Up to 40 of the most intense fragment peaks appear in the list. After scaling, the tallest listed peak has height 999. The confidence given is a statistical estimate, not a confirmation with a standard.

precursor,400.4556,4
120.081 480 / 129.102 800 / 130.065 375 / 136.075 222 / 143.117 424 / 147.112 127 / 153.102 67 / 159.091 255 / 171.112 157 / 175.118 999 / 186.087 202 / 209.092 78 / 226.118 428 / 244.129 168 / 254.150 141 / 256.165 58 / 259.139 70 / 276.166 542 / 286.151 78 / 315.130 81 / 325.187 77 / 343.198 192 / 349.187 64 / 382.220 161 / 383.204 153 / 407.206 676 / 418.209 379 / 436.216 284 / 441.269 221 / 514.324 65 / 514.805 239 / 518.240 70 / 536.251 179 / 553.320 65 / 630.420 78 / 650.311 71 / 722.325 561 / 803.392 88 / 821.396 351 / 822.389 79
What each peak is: y1 +R 175.118, y2 +T 276.166, y3 +M 407.206, y4 +E 536.251, y5 +W 722.325, y6 +V 821.396, b3 +KGY 349.187, b4 +S 436.216, b6 +VD 650.311, y2-NH3 259.139, y4-H2O 518.240, y6-H2O 803.392, b4-H2O 418.209, internal DK 244.129, internal VDK 343.198, immonium Y 136.075, immonium W 159.091
Candidates, best first:
1. KGYSVDKVWEMTR - firm
Modified residues: none
Calculated mass: 1597.7923 Da
Explained intensity: 53%
Cleavages seen: 9 of 12
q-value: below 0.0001
Measured neutral mass: 1597.793 Da
Order not fixed by the main ion series: K1-Y3, V5-D6

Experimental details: The origin of the sample is Saccharomyces cerevisiae. Experimental condition: material: whole cell lysate, affinity pulldown eluate; medium: YPD; time: mid-exponential phase. Enzymatic digestion was performed using trypsin. The peptides were measured on Q Exactive.